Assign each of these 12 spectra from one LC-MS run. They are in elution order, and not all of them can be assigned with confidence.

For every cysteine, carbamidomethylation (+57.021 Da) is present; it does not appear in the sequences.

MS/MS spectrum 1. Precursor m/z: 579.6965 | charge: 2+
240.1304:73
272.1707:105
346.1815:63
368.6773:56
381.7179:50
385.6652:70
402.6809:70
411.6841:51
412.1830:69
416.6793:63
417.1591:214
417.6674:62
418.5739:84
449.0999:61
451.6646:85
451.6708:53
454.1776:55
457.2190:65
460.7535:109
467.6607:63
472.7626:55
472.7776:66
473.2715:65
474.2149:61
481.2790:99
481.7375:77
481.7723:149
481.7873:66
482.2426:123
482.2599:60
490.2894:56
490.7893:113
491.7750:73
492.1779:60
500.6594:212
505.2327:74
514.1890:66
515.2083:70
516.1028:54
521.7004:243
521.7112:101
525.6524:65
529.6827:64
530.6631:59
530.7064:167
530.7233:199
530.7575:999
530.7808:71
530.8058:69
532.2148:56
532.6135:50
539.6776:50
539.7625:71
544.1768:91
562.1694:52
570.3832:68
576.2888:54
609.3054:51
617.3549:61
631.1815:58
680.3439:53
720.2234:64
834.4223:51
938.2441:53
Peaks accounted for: y2+ = 272.17, y6++ = 417.16, y7-H3PO4++ = 451.67, y7++ = 500.66, precursor-H3PO4++ = 530.71, y8++ = 544.18, b6+ = 720.22
Leading candidate: ASS[+79.9663]PCHS[+79.9663]PR
Match confidence: 0.85
Other possibilities: n/a
Mods: phosphorylation on S3 and phosphorylation on S7; From protein: Kinesin-like protein KIF18B (KIF18B, Q86Y91); Protein positions: 680-688

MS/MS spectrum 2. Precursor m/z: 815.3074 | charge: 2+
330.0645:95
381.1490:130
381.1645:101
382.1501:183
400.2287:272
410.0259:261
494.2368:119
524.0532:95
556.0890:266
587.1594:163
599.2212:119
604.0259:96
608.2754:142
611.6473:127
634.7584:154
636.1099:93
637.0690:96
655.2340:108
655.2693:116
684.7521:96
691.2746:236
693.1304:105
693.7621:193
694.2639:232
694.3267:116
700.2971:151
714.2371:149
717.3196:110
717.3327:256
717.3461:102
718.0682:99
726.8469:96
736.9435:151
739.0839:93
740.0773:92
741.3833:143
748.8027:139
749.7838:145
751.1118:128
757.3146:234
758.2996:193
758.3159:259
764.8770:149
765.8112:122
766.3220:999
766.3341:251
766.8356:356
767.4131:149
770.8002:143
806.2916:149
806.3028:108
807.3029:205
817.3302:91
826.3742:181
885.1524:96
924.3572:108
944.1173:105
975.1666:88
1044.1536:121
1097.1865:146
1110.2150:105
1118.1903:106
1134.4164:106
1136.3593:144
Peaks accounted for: b3+ = 381.15, y3+ = 400.23, b4+ = 494.24, b5+ = 608.28, y11-H2O++ = 684.75, y11++ = 693.76, y11++ M+1 = 694.26, precursor-H3PO4++ = 766.32, precursor-H2O++ = 806.30, y8-H3PO4+ = 924.36, y9+ = 1136.36
Leading candidate: DQHLNNSS[+79.9663]SS[+79.9663]PQR
Match confidence: 0.25
Other possibilities: DQHLNNSSS[+79.9663]S[+79.9663]PQR (0.25); DQHLNNS[+79.9663]SSS[+79.9663]PQR (0.25); DQHLNNS[+79.9663]SS[+79.9663]SPQR (0.05)
The site of the modification is ambiguous.

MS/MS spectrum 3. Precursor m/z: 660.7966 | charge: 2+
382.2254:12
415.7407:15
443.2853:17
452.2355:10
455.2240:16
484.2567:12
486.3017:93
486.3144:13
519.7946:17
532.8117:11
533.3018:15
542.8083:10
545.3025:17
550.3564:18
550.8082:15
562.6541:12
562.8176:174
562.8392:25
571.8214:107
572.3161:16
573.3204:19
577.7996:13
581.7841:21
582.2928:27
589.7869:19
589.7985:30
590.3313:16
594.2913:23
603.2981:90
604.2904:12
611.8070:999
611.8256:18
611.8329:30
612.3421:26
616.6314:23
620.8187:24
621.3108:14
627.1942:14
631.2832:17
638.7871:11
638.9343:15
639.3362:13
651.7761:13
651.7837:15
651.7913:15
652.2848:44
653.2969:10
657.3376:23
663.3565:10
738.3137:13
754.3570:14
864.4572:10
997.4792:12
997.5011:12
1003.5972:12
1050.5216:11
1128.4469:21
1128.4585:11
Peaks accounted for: y4+ = 486.30, precursor-H3PO4++ = 611.81, precursor-H2O++ = 651.79, precursor-NH3++ = 652.28, y5+ = 653.30, y6+ = 754.36, y8+ = 997.48, b9-H2O+ = 1128.46
Leading candidate: S[+79.9663]RSRTS[+79.9663]PITR
Match confidence: 0.75
Other possibilities: SRS[+79.9663]RTS[+79.9663]PITR (0.10)
The site of the modification is ambiguous.
From protein: Serine/arginine repetitive matrix protein 2 (SRRM2, Q9UQ35); Protein positions: 1970-1979

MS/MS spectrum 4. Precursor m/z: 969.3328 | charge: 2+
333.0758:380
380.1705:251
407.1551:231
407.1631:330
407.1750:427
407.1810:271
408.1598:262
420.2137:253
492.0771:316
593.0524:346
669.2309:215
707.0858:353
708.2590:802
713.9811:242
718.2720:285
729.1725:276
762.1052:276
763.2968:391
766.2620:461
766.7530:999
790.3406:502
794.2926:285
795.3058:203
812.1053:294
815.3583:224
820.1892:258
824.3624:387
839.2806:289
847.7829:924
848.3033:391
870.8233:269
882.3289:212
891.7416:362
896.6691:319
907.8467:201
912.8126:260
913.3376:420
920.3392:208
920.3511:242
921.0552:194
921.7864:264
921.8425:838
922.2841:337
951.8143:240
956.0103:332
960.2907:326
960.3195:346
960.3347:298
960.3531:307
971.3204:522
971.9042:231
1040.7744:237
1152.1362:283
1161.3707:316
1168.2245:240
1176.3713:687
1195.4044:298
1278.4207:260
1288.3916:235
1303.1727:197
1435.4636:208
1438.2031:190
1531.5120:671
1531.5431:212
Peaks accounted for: b3+ = 407.16, y13++ = 766.26, y14-NH3++ = 839.28, y14++ = 847.78, precursor-H3PO4++ = 920.34, y8+ = 960.29, precursor-H2O++ = 960.32, b8-H2O+ = 960.35, y10+ = 1176.37, y11-NH3+ = 1288.39, y13+ = 1531.51
Leading candidate: NEYPEEESSDGDEDS[+79.9663]R
Match confidence: 0.60
Other possibilities: NEYPEEESS[+79.9663]DGDEDSR (0.25)
The site of the modification is ambiguous.
From protein: Probable RNA polymerase II nuclear localization protein SLC7A6OS (SLC7A6OS, Q96CW6); Protein positions: 251-266

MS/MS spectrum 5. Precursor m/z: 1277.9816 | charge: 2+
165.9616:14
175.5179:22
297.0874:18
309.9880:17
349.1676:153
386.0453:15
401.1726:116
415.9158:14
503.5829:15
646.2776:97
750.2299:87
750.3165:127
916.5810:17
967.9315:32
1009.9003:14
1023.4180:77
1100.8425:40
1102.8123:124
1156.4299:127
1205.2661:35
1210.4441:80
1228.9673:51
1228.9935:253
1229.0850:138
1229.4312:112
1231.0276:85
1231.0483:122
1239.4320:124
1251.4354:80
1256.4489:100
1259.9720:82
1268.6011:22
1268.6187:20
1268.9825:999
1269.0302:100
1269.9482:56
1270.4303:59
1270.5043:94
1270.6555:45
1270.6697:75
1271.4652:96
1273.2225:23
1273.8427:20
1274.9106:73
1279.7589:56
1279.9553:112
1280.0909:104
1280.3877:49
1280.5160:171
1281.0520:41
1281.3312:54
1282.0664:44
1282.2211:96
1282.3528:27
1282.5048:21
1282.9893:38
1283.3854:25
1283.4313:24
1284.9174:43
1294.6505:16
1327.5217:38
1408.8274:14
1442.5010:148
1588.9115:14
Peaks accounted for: y3+ = 349.17, b3+ = 401.17, y7+ = 750.32, b10-H2O+ = 1210.44, precursor-H3PO4++ = 1228.99, precursor-H2O++ = 1268.98, y12+ = 1327.52
Leading candidate: ERDSELS[+79.9663]DTDSGCCLGQSESDK
Match confidence: 0.30
Other possibilities: ERDS[+79.9663]ELSDTDSGCCLGQSESDK (0.15); ERDSELSDT[+79.9663]DSGCCLGQSESDK (0.10)
The site of the modification is ambiguous.

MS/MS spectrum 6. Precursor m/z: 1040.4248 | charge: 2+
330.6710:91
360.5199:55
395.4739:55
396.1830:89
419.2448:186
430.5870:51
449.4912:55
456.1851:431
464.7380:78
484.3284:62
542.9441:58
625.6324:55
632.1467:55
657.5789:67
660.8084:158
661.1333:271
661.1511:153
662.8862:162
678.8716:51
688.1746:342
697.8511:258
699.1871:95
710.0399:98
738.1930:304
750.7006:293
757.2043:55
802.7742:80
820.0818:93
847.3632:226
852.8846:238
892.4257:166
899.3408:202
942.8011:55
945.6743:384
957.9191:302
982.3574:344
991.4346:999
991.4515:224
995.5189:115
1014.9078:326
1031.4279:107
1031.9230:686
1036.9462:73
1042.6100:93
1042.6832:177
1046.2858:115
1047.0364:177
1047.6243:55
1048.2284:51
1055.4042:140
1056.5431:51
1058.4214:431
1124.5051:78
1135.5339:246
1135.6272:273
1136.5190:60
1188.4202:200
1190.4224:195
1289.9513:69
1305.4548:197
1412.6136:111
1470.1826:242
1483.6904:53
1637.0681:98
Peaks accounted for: y3+ = 419.24, b4-H3PO4+ = 456.19, b7-H3PO4+ = 847.36, y7+ = 892.43, precursor-H3PO4++ = 991.43, precursor-H2O++ = 1031.43, precursor-NH3++ = 1031.92, y9+ = 1135.53, b9+ = 1188.42
Leading candidate: S[+79.9663]RDDLYDQDDSRDFPR
Match confidence: 0.90
Other possibilities: n/a
Mods: phosphorylation on S1; From protein: Lipolysis-stimulated lipoprotein receptor (LSR, Q86X29); Protein positions: 530-545

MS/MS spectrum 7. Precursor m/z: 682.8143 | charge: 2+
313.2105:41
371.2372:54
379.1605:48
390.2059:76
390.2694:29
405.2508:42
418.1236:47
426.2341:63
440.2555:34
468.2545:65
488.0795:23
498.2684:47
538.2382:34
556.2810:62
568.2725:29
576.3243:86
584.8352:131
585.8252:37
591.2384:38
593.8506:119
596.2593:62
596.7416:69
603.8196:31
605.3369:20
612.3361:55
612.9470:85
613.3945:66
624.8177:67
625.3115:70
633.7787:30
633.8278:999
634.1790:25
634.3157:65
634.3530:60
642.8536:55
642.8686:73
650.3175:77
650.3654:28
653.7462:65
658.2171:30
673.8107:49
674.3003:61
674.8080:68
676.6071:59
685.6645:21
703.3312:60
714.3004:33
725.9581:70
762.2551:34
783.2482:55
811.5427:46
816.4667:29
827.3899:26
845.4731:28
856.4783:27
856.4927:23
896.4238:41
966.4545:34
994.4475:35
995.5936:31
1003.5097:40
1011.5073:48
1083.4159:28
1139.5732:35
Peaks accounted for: b2+ = 313.21, y3+ = 371.24, y4-H3PO4+ = 440.26, y4+ = 538.24, y9-NH3++ = 596.26, precursor-H3PO4++ = 633.83, precursor-H2O++ = 673.81, precursor-NH3++ = 674.30, precursor-NH3++ M+1 = 674.81, b5+ = 714.30, b6+ = 827.39, b7-H3PO4+ = 896.42
Leading candidate: RRS[+79.9663]FSIS[+79.9663]PVR
Match confidence: 0.60
Other possibilities: RRSFS[+79.9663]IS[+79.9663]PVR (0.30)
The site of the modification is ambiguous.
From protein: Protein SON (SON, P18583); Protein positions: 2007-2016

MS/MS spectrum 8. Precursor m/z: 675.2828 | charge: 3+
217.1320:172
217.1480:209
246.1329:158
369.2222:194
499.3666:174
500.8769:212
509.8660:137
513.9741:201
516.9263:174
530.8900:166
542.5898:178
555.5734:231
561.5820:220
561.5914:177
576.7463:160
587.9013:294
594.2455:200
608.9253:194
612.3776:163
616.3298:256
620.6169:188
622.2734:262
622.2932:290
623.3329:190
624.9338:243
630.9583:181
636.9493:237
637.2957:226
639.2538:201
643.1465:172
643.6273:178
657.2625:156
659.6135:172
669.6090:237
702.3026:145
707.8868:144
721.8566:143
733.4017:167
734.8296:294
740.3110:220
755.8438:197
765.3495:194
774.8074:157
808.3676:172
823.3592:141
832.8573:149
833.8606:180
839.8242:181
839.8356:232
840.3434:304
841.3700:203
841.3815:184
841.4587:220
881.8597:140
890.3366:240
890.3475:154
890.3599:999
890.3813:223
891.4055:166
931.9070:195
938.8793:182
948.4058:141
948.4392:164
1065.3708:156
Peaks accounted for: y3+ = 369.22, y10-H3PO4++ = 576.75, precursor-NH3+++ = 669.61, y7-H3PO4+ = 733.40, y14++ = 839.84, y14++ M+1 = 840.34, y15-H3PO4++ = 841.37, y15-NH3++ = 881.86, y15++ = 890.36
Leading candidate: MITNSLNHDS[+79.9663]PPST[+79.9663]PPR
Match confidence: 0.55
Other possibilities: MITNSLNHDS[+79.9663]PPS[+79.9663]TPPR (0.30)
The site of the modification is ambiguous.
From protein: Uncharacterized protein C19orf47 (C19orf47, Q8N9M1); Protein positions: 142-158

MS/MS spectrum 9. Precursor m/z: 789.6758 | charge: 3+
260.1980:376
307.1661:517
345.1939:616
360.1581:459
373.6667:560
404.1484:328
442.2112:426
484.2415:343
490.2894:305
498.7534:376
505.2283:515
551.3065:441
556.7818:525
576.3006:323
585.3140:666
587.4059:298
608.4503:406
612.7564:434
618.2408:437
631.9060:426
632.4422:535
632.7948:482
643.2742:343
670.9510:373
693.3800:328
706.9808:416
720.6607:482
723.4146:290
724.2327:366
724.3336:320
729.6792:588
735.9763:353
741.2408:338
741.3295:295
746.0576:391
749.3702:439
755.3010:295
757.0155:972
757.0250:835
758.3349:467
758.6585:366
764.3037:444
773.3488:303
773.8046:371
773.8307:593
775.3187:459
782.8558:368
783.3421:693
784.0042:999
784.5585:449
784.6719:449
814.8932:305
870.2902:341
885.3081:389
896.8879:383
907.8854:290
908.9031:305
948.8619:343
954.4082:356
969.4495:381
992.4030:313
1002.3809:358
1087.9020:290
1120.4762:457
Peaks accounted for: y2+ = 260.20, b6-H3PO4+ = 643.27, y6+ = 723.41, b6-NH3+ = 724.23, b6+ = 741.24, y13++ = 749.37, precursor-H3PO4+++ = 757.02, b14-H3PO4++ = 773.83, precursor-NH3+++ = 784.00, b7+ = 870.29
Leading candidate: KNES[+79.9663]SDEISDAEQMPQHTLK
Match confidence: 0.35
Other possibilities: KNESS[+79.9663]DEISDAEQMPQHTLK (0.20)
The site of the modification is ambiguous.

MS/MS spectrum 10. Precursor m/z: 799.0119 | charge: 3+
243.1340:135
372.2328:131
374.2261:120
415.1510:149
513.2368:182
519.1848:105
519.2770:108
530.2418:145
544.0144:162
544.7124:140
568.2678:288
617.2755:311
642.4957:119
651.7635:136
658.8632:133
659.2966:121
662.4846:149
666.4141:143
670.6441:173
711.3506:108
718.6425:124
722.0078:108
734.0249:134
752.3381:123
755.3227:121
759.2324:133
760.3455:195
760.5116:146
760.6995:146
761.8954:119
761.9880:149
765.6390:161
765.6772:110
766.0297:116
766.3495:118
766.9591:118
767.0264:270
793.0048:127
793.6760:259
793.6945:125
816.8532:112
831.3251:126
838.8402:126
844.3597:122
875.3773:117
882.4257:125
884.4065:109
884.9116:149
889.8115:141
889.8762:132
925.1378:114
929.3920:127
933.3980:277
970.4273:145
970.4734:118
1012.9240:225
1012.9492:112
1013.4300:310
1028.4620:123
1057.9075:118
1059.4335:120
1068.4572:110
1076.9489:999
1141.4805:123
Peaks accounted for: b2+ = 243.13, y10-H3PO4++ = 519.28, b5+ = 530.24, y10++ = 568.27, b6+ = 617.28, y11++ = 651.76, precursor-H3PO4+++ = 766.35, precursor-H2O+++ = 793.00, b15++ = 844.36, b8-H2O+ = 875.38, y16-H3PO4++ = 884.41, y16-H3PO4++ M+1 = 884.91, y15++ = 889.88, y16++ = 933.40, y19++ = 1076.95, y20++ = 1141.48
Leading candidate: LEESASFESLS[+79.9663]PSSRPAS[+79.9663]PTR
Match confidence: 0.50
Other possibilities: LEESASFESLS[+79.9663]PS[+79.9663]SRPASPTR (0.15); LEESASFESLS[+79.9663]PSS[+79.9663]RPASPTR (0.15); LEESASFESLS[+79.9663]PSSRPASPT[+79.9663]R (0.05)
The site of the modification is ambiguous.
From protein: Adenomatous polyposis coli protein (APC, P25054); Protein positions: 2456-2476

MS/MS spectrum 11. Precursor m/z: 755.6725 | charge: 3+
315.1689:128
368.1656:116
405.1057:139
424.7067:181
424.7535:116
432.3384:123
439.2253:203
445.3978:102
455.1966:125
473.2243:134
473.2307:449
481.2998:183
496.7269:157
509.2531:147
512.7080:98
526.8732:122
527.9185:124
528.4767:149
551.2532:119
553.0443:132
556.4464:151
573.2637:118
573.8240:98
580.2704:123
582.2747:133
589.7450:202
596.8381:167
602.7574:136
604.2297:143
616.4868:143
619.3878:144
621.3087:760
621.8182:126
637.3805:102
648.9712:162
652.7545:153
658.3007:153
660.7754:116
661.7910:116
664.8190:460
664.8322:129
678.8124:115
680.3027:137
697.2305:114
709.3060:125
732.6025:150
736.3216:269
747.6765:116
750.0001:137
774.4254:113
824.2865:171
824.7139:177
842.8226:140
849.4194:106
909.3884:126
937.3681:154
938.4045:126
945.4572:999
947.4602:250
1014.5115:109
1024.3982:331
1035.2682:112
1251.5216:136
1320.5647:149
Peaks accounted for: y7++ = 368.17, b3+ = 405.11, y8++ = 424.71, y9++ = 473.23, y13++ = 621.31, y14++ = 664.82, precursor-NH3+++ = 750.00, b6+ = 824.29, y17++ = 849.42, b7+ = 937.37, y9+ = 945.46, b8+ = 1024.40, b12+ = 1320.56
Leading candidate: DCEYQQISPGAAPLPAS[+79.9663]PGAR
Match confidence: 0.90
Other possibilities: n/a
Mods: phosphorylation on S17; From protein: Palmitoyltransferase ZDHHC18 (ZDHHC18, Q9NUE0); Protein positions: 3-23

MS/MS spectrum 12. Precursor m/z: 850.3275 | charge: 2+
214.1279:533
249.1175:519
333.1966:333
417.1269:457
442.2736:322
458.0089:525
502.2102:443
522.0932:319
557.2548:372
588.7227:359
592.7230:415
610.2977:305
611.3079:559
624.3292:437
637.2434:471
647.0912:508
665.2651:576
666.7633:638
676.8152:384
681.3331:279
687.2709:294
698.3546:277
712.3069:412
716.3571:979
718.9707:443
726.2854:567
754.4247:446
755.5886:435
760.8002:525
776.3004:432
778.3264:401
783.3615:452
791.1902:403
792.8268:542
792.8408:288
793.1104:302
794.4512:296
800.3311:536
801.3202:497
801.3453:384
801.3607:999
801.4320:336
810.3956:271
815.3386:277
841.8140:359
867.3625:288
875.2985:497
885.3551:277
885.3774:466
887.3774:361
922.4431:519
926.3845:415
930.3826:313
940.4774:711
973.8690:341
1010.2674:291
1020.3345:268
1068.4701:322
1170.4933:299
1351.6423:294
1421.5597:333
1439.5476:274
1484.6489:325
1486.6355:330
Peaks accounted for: y2+ = 333.20, y4+ = 610.30, y5+ = 681.33, y11++ = 726.29, precursor-H3PO4++ = 801.35, y6+ = 810.40, precursor-NH3++ = 841.81, y8+ = 1068.47
Leading candidate: TFSS[+79.9663]EEEEANYWK
Match confidence: 0.45
Other possibilities: TFS[+79.9663]SEEEEANYWK (0.35); T[+79.9663]FSSEEEEANYWK (0.10)
The site of the modification is ambiguous.
From protein: Nuclear distribution protein nudE homolog 1 (NDE1, Q9NXR1); Protein positions: 7-19

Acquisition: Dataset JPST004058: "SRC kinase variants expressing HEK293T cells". The sample was obtained from Homo sapiens. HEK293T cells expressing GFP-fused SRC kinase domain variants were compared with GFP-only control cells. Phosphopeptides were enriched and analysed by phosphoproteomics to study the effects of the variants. Experimental condition: strain: HEK293T; material: cell lysate; extract: TiO2 phosphopeptide enrichment; genotype: GFP only (control). The digest was prepared with trypsin.